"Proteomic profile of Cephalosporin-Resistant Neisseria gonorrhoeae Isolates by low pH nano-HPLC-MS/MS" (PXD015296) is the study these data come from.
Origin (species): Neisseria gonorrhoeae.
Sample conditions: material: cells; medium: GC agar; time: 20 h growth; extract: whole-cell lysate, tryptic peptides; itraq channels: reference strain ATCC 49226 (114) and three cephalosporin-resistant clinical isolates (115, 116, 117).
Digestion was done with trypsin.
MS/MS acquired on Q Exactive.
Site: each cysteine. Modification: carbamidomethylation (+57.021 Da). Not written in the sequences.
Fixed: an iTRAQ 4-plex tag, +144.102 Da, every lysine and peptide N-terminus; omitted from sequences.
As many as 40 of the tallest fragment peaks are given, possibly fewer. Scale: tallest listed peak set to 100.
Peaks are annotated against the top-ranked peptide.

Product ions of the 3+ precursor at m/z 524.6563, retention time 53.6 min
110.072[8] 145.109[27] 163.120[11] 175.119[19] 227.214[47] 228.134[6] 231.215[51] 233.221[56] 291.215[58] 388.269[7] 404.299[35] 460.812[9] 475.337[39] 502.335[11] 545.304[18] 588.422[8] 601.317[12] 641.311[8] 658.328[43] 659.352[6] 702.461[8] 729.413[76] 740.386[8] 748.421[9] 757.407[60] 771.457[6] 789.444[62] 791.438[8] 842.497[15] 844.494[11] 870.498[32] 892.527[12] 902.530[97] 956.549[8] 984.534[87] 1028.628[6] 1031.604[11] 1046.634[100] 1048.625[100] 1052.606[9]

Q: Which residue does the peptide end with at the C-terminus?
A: K, lysine.

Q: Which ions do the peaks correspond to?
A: y1 (291.215), y2 (404.299), y3 (475.337), y4 (588.422), y5 (702.461), b4 (601.317), b6 (757.407), b7 (870.498), b8 (984.534), b5-NH3 (641.311), b6-NH3 (740.386), a6 (729.413), a7 (842.497), cleaved tag (145.109)

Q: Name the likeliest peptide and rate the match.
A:
1. GRNEGVLNIALK, probability 99%

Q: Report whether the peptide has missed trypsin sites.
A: 1 left uncut: after R2.

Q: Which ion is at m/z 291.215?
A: The ion at m/z 291.215 is y1, corresponding to the last residue (K), charge 1+.